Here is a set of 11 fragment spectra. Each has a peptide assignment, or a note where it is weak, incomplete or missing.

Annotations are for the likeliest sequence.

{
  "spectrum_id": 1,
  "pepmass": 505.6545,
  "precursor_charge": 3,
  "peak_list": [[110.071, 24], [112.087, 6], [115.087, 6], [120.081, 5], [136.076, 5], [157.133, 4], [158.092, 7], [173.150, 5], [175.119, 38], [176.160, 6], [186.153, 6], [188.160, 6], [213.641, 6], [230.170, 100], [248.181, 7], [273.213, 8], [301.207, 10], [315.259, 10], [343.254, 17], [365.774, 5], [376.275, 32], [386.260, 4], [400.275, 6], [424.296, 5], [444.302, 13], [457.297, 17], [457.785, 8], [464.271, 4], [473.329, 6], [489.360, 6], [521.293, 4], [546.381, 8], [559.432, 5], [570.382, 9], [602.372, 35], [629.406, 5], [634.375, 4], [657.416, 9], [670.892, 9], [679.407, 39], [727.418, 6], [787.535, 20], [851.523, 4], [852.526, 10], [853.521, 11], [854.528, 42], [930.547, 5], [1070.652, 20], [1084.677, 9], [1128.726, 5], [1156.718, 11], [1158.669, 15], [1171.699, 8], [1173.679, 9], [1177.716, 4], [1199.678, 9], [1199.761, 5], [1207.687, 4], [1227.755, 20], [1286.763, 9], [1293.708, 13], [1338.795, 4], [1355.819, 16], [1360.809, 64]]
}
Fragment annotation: 175.119 is y1, 787.535 is y5, 1070.652 is y8, 1171.699 is y9, 343.254 is b1, 444.302 is b2, 727.418 is b5, 1084.677 is b6, 158.092 is y1-NH3, 315.259 is a1, 112.087 is Imm-R-NH3, 230.170 is cleaved tag
Peptide: (tmt)-LTPADK(tmt)AAIR selected as M+1
Conf.: very high, 99%
Other possibilities: none
Share of listed intensity explained: 31%

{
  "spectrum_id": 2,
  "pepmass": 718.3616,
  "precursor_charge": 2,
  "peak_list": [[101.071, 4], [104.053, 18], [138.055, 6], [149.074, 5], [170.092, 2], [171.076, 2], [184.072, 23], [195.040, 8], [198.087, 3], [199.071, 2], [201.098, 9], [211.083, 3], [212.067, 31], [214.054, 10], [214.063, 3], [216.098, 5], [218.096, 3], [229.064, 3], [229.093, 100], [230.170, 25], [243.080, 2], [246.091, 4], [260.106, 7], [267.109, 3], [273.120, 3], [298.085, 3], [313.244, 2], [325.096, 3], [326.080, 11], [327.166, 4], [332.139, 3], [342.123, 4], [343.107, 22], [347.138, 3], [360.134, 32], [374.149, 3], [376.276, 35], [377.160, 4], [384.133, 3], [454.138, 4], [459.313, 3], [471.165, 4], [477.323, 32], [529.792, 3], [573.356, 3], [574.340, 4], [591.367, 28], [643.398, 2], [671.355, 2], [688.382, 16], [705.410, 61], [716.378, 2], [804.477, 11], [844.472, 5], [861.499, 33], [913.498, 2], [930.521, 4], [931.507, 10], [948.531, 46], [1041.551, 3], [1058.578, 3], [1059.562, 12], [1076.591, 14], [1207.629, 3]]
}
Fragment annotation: 376.276 is y1, 477.323 is y2, 591.367 is y3, 705.410 is y4, 804.477 is y5, 861.499 is y6, 948.531 is y7, 1076.591 is y8, 1207.629 is y9, 229.093 is b2, 360.134 is b3, 459.313 is y2-H2O, 573.356 is y3-H2O, 574.340 is y3-NH3, 688.382 is y4-NH3, 844.472 is y6-NH3, 930.521 is y7-H2O, 931.507 is y7-NH3, 1058.578 is y8-H2O, 1059.562 is y8-NH3, 529.792 is y8-H2O++, 211.083 is b2-H2O, 212.067 is b2-NH3, 342.123 is b3-H2O, 343.107 is b3-NH3, 471.165 is b4-NH3, 201.098 is a2, 332.139 is a3, 198.087 is internal QS-H2O, 216.098 is internal QS, 218.096 is internal NM-CO, 246.091 is internal NM, 260.106 is internal MQ, 273.120 is internal QSG, 347.138 is internal MQS, 374.149 is internal NMQ, 101.071 is Imm-Q, 104.053 is Imm-M, 230.170 is cleaved tag
Peptide: NNMQSGVNNTK(tmt)
Conf.: very high, 99%
Other possibilities: none
Precursor error: -0.1 ppm | Share of listed intensity explained: 84%

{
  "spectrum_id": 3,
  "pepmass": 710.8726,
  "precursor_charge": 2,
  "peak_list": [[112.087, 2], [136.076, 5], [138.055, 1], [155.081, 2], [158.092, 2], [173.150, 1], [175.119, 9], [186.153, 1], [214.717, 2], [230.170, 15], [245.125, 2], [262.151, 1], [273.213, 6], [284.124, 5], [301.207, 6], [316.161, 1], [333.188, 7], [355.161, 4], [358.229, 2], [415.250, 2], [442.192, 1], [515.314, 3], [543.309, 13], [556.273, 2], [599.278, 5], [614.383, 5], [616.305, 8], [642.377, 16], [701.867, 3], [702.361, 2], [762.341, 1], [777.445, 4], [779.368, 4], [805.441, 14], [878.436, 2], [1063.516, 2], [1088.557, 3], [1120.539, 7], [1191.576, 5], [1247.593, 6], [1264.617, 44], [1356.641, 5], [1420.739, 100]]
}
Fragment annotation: 175.119 is y1, 262.151 is y2, 333.188 is y3, 616.305 is y6, 779.368 is y7, 878.436 is y8, 1063.516 is y10, 1120.539 is y11, 301.207 is b1, 358.229 is b2, 415.250 is b3, 543.309 is b4, 642.377 is b5, 805.441 is b6, 1088.557 is b9, 158.092 is y1-NH3, 245.125 is y2-NH3, 316.161 is y3-NH3, 599.278 is y6-NH3, 762.341 is y7-NH3, 273.213 is a1, 515.314 is a4, 614.383 is a5, 777.445 is a6, 701.867 is parent-H2O++, 702.361 is parent-NH3++, 1420.739 is parent, 284.124 is internal PGE, 355.161 is internal PGEA, 442.192 is internal PGEAS, 112.087 is Imm-R-NH3, 136.076 is Imm-Y, 230.170 is cleaved tag
Peptide: (tmt)-AGGQVYPGEASR
Conf.: very high, 99%
Other possibilities: none
Precursor error: -0.2 ppm | Share of listed intensity explained: 79%

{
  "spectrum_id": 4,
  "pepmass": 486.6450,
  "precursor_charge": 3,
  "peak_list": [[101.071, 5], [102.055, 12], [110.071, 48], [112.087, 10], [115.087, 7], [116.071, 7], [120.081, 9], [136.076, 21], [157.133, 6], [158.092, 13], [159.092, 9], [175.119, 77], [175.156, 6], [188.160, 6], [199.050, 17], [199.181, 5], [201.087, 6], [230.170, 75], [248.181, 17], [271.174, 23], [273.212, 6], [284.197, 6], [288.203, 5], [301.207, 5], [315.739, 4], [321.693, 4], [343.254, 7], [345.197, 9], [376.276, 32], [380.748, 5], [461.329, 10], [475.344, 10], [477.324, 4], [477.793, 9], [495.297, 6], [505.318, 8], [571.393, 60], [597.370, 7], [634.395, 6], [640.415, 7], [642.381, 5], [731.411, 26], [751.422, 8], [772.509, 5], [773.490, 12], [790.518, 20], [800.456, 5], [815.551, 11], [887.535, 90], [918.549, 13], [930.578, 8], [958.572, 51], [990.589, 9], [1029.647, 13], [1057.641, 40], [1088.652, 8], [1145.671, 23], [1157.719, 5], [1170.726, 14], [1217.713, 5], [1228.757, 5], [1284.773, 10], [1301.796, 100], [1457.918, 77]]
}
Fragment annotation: 175.119 is y1, 288.203 is y2, 571.393 is y5, 800.456 is y7, 1157.719 is y8, 301.207 is b1, 772.509 is b3, 887.535 is b4, 958.572 is b5, 1057.641 is b6, 1170.726 is b7, 158.092 is y1-NH3, 271.174 is y2-NH3, 273.212 is a1, 930.578 is a5, 1029.647 is a6, 1457.918 is parent, 284.197 is internal AVL, 112.087 is Imm-R-NH3, 230.170 is cleaved tag
Peptide: (tmt)-AK(tmt)NN(deam)AVLLR
Conf.: high, 90%
Other possibilities: (tmt)-AK(tmt)N(deam)NAVLLR, very low, 5%
Precursor error: +0.0 ppm | Share of listed intensity explained: 51%

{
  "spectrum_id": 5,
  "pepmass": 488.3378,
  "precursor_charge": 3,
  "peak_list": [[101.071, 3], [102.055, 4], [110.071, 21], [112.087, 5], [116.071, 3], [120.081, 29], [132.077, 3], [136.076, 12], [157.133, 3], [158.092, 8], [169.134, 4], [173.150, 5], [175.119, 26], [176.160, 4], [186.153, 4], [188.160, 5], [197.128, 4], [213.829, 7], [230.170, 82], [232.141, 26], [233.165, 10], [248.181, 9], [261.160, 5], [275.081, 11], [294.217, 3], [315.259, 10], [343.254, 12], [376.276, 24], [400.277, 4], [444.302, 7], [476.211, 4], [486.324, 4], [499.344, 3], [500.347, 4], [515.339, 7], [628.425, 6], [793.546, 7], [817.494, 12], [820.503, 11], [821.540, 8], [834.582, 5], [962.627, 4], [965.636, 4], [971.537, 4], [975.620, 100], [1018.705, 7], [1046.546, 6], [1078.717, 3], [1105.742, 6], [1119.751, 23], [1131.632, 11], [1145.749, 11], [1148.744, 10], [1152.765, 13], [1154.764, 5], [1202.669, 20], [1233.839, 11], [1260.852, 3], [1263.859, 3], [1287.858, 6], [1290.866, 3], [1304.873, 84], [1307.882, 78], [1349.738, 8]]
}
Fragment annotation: 376.276 is y1, 834.582 is y3, 1018.705 is y5, 1119.751 is y6, 343.254 is b1, 444.302 is b2, 515.339 is b3, 628.425 is b4, 315.259 is a1, 230.170 is cleaved tag
Peptide: (tmt)-LTALTK(tmt)K(tmt) selected as M+1
Conf.: moderate, 70%
Other possibilities: none

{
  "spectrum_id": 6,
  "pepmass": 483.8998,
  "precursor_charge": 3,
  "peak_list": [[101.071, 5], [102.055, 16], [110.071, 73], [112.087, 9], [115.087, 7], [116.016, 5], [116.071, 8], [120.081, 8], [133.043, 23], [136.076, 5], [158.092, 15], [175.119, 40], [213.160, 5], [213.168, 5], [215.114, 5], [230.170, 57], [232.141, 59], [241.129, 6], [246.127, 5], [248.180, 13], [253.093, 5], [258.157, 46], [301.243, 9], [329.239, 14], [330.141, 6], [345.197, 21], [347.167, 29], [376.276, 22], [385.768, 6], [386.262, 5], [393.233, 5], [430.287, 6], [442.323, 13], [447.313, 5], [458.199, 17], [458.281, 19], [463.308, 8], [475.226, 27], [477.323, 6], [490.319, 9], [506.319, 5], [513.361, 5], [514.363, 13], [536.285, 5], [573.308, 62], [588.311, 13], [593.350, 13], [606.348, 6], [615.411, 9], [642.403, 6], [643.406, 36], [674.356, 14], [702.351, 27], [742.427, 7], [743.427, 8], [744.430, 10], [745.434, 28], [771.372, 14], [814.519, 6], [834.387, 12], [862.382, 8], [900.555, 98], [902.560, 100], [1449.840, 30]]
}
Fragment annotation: 175.119 is y1, 232.141 is y2, 347.167 is y3, 475.226 is y4, 588.311 is y5, 345.197 is b1, 458.281 is b2, 573.308 is b3, 702.351 is b4, 862.382 is b5, 158.092 is y1-NH3, 215.114 is y2-NH3, 330.141 is y3-NH3, 458.199 is y4-NH3, 430.287 is a2, 674.356 is a4, 834.387 is a5, 101.071 is Imm-Q, 102.055 is Imm-E, 112.087 is Imm-R-NH3, 133.043 is Imm-C(cam), 230.170 is cleaved tag
Peptide: (tmt)-DIDEC(cam)LQN(deam)GR
Conf.: very high, 99%
Other possibilities: none
Precursor error: +0.5 ppm | Share of listed intensity explained: 42%

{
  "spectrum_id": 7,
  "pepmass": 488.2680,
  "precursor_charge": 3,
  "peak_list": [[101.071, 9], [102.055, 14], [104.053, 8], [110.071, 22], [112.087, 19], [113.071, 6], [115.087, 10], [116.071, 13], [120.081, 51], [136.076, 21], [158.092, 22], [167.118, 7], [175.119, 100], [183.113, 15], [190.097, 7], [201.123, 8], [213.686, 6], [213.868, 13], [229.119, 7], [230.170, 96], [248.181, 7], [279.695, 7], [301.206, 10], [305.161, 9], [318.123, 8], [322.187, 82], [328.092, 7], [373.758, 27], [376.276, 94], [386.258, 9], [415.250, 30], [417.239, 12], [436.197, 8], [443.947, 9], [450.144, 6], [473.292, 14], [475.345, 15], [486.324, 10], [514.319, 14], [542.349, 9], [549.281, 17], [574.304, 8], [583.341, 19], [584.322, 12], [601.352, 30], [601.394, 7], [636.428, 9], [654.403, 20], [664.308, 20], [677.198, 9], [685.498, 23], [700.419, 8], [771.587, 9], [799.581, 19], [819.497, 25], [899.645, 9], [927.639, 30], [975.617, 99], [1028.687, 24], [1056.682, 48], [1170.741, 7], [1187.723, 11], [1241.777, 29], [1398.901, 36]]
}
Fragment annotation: 175.119 is y1, 436.197 is y3, 549.281 is y4, 664.308 is y5, 301.206 is b1, 415.250 is b2, 514.319 is b3, 601.352 is b4, 700.419 is b5, 158.092 is y1-NH3, 318.123 is y2-NH3, 583.341 is b4-H2O, 584.322 is b4-NH3, 486.324 is a3, 112.087 is Imm-R-NH3, 230.170 is cleaved tag
Peptide: (tmt)-ANVSVVDLTC(cam)R
Conf.: very high, 99%
Other possibilities: none
Precursor error: +0.6 ppm | Share of listed intensity explained: 31%

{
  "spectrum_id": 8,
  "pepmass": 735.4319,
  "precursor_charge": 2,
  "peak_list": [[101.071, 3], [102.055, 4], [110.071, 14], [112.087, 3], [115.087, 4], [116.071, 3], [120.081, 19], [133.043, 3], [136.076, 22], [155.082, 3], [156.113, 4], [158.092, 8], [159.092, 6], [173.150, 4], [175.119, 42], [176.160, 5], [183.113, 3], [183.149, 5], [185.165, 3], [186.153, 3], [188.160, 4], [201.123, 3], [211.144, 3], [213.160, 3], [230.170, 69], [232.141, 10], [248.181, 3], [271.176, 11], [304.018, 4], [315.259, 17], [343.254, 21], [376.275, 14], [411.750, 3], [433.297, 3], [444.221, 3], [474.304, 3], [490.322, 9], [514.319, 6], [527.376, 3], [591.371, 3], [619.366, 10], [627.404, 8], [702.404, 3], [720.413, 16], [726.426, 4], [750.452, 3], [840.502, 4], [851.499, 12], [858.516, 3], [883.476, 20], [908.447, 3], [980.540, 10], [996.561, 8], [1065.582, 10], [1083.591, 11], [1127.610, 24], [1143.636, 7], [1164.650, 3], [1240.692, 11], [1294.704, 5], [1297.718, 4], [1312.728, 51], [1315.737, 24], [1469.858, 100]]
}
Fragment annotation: 175.119 is y1, 474.304 is y4, 750.452 is y6, 851.499 is y7, 980.540 is y8, 1127.610 is y9, 343.254 is b1, 490.322 is b2, 619.366 is b3, 720.413 is b4, 883.476 is b5, 996.561 is b6, 1083.591 is b7, 158.092 is y1-NH3, 271.176 is y2-NH3, 702.404 is b4-H2O, 1065.582 is b7-H2O, 1164.650 is b8-H2O, 315.259 is a1, 591.371 is a3, 726.426 is parent-H2O++, 1469.858 is parent, 183.113 is internal LS-H2O, 185.165 is internal VL-CO, 201.123 is internal LS, 213.160 is internal VL, 102.055 is Imm-E, 112.087 is Imm-R-NH3, 120.081 is Imm-F, 136.076 is Imm-Y, 230.170 is cleaved tag
Peptide: (tmt)-LFETYLSVLR
Conf.: very high, 99%
Other possibilities: none
Precursor error: -0.0 ppm | Share of listed intensity explained: 67%

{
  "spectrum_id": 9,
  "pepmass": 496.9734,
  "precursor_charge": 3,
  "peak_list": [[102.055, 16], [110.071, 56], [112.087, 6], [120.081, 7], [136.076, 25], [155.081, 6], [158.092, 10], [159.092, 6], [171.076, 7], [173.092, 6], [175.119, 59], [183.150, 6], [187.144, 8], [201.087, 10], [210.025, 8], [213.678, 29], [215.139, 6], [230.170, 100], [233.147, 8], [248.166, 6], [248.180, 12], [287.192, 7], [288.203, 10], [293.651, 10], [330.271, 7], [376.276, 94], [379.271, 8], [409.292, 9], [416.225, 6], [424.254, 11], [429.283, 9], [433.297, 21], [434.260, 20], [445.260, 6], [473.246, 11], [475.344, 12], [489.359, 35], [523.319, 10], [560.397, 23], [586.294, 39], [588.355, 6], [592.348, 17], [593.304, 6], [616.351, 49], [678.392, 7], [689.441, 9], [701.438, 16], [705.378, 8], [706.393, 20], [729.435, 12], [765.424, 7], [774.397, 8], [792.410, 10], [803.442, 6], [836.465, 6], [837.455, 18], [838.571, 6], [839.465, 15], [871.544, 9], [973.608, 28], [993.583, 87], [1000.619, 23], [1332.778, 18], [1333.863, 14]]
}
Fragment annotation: 376.276 is y1, 489.359 is y2, 560.397 is y3, 689.441 is y4, 616.351 is b3, 729.435 is b4, 330.271 is a1, 588.355 is a3, 701.438 is a4, 102.055 is Imm-E, 230.170 is cleaved tag
Peptide: K(tmt)EELAEALK(tmt)
Conf.: high, 85%
Other possibilities: (tmt)-KEELAEALK(tmt), very low, 5%
Precursor error: +1.3 ppm | Share of listed intensity explained: 32%

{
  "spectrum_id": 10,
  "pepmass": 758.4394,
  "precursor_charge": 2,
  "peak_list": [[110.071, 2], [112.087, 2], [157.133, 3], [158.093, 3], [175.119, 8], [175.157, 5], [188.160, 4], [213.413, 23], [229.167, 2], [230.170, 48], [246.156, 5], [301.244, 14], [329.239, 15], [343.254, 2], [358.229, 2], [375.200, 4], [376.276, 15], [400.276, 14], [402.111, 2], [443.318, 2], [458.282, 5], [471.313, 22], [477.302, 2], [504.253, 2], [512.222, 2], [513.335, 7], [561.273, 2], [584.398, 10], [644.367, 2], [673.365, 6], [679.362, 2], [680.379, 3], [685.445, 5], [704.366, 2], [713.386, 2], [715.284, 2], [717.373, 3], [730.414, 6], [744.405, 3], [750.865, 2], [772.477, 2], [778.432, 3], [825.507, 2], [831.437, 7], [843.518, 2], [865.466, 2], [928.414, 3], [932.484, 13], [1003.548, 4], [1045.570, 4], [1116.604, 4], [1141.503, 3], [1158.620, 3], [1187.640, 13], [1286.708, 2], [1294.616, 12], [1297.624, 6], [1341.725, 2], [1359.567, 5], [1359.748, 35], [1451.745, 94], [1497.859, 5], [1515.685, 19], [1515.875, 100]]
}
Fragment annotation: 376.276 is y1, 513.335 is y2, 673.365 is y3, 744.405 is y4, 831.437 is y5, 932.484 is y6, 1045.570 is y7, 1116.604 is y8, 1187.640 is y9, 329.239 is b1, 400.276 is b2, 471.313 is b3, 584.398 is b4, 685.445 is b5, 772.477 is b6, 843.518 is b7, 1003.548 is b8, 825.507 is b7-H2O, 301.244 is a1, 443.318 is a3, 1515.875 is parent, 110.071 is Imm-H, 230.170 is cleaved tag
Peptide: (tmt)-VAAITSAC(cam)HK(tmt)
Conf.: very high, 99%
Other possibilities: none
Precursor error: -0.2 ppm | Share of listed intensity explained: 51%

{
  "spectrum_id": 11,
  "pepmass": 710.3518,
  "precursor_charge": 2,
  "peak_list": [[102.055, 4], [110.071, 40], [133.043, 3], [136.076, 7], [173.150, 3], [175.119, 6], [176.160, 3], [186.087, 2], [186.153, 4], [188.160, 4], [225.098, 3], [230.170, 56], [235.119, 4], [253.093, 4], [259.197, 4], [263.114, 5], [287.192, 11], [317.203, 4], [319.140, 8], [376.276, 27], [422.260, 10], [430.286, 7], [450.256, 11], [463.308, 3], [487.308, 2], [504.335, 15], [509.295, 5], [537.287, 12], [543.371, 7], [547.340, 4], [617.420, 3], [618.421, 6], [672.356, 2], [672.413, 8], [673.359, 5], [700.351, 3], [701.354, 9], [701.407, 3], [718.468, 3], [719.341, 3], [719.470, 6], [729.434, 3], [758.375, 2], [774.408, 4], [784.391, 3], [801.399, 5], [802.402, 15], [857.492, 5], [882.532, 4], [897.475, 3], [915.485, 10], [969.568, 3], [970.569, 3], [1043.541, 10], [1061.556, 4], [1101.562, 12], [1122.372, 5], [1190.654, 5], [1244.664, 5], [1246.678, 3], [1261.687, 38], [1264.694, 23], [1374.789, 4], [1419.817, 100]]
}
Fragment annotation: 319.140 is y2, 317.203 is b1, 430.286 is b2, 543.371 is b3, 672.413 is b4, 729.434 is b5, 857.492 is b6, 1101.562 is b8, 102.055 is Imm-E, 110.071 is Imm-H, 136.076 is Imm-Y, 230.170 is cleaved tag
Peptide: (tmt)-SLLEGQEDHY
Conf.: moderate, 80%
Other possibilities: none

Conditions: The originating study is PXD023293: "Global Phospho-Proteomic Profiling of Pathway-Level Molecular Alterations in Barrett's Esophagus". The sample originates from Homo sapiens. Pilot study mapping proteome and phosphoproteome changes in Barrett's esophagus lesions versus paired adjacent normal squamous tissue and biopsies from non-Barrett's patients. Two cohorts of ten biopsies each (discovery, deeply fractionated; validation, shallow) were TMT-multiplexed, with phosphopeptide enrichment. enzyme=trypsin. Analysis was carried out on Q Exactive HF-X. Peaks come from MaxQuant's processed lists, in which most multiply charged fragments are given as 1+.